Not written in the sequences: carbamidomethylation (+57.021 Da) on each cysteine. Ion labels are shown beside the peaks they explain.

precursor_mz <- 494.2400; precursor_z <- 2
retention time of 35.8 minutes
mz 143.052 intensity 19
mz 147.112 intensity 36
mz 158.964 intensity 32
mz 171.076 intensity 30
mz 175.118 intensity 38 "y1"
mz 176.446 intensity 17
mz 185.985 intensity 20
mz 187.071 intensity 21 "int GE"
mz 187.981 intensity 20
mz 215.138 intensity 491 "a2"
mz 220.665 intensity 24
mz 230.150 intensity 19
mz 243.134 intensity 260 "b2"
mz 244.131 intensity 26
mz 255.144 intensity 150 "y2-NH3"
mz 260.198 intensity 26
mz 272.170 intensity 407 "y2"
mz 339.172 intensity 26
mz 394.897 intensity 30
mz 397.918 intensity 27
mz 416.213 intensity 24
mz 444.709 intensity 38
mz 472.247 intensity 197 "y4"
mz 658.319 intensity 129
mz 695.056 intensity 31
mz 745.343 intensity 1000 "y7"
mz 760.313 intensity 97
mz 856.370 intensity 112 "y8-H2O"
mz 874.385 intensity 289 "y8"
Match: IESGEAEPR - 0.99
PTMs: none
Monoisotopic mass: 986.4669 Da
Share of listed intensity explained: 82%
Bonds covered: 5 of 8
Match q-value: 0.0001
From protein: TPR-domain containing protein (Bd0847, Q6MPK5)
Protein positions: 120-128
Taxon: Bdellovibrio bacteriovorus
Neutral mass: 986.465 Da

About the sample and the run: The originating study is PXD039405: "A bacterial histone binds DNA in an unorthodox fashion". Recorded for this sample: organism: Bdellovibrio bacteriovorus; material: cells; extract: whole cell extract; method: Q Exactive, HCD, 120 min gradient. Enzyme used for proteolysis: trypsin. Which fragmentation method? HCD.